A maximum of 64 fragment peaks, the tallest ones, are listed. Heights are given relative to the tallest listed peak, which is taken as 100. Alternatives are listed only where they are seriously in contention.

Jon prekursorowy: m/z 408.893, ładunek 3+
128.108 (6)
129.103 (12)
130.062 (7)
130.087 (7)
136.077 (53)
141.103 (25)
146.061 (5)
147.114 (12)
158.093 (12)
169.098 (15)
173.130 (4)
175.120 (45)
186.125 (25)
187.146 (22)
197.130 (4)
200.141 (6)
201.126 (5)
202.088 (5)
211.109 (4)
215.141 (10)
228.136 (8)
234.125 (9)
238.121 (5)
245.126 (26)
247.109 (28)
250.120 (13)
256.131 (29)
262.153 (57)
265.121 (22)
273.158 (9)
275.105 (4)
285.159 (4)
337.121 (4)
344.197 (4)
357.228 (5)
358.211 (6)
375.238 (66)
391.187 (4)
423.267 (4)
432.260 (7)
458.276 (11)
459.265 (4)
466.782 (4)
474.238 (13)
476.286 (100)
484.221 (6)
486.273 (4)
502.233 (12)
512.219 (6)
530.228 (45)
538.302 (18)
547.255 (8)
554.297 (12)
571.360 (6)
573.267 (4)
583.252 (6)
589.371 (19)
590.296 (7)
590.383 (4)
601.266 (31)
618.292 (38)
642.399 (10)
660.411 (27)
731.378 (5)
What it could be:
  EYSK(cam)ALTLSR (prob. 0.90)
PTMs: carbamidomethylation on K4
Elemental formula: C53H89N15O18
Monoisotopic mass: 1223.6510 Da
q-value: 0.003
Observed mass: 1223.657 Da
Annotation: 136.077 (imm Y); 158.093 (y1-NH3); 173.130 (int. LS-CO); 175.120 (y1); 187.146 (int. LT-CO); 197.130 (int. LT-H2O); 201.126 (int. LS); 215.141 (int. LT); 245.126 (y2-NH3); 262.153 (y2); 265.121 (a2); 273.158 (int. SK(cam)); 275.105 (b2-H2O); 344.197 (int. SK(cam)A); 357.228 (y3-H2O); 358.211 (y3-NH3); 375.238 (y3); 423.267 (y7++); 458.276 (y4-H2O); 466.782 (y8++); 476.286 (y4); 547.255 (b4-H2O); 571.360 (y5-H2O); 589.371 (y5); 618.292 (b5-H2O); 642.399 (y6-H2O); 660.411 (y6); 731.378 (b6-H2O)

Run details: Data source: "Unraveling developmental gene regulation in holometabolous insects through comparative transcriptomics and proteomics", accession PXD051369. Sample organism: Bombyx mori. Recorded for this sample: material: whole animal; time: egg, freshly laid (white); stage: egg. Proteolysis: trypsin. Recorded with HCD fragmentation (instrument: Orbitrap Exploris 480).